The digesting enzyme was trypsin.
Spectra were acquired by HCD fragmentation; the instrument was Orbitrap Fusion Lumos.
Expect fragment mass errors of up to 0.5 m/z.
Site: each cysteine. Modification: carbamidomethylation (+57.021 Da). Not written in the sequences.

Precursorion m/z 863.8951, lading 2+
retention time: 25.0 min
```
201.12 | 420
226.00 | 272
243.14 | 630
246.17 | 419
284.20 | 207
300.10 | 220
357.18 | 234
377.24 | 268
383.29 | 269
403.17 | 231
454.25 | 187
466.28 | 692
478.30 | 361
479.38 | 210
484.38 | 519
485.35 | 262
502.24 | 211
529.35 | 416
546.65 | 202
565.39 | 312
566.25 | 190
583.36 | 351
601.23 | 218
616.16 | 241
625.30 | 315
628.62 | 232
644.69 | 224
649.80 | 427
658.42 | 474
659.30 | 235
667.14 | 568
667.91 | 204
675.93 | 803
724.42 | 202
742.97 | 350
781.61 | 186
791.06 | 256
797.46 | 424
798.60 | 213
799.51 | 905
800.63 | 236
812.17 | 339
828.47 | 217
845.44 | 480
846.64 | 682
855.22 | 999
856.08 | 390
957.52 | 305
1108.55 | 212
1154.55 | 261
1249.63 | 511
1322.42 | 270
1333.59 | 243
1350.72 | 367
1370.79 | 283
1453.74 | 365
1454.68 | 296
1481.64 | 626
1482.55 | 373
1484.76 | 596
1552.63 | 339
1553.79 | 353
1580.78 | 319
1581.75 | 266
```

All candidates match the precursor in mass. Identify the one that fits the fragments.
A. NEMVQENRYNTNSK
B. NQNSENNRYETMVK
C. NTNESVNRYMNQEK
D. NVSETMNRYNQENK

The answer is NQNSENNRYETMVK, option B.

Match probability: 99%
Peak assignments: 226.00 b2-NH3, 243.14 b2, 246.17 y2, 357.18 b3, 377.24 y3, 478.30 y4, 625.30 b10^2, 675.93 b11^2, 742.97 y12^2, 791.06 b13^2, 855.22 precursor-H2O^2, 957.52 b8, 1154.55 y9, 1249.63 b10, 1333.59 b11-NH3, 1350.72 b11, 1370.79 y11, 1481.64 b12, 1482.55 b12 13C, 1484.76 y12, 1580.78 b13, 1581.75 b13 13C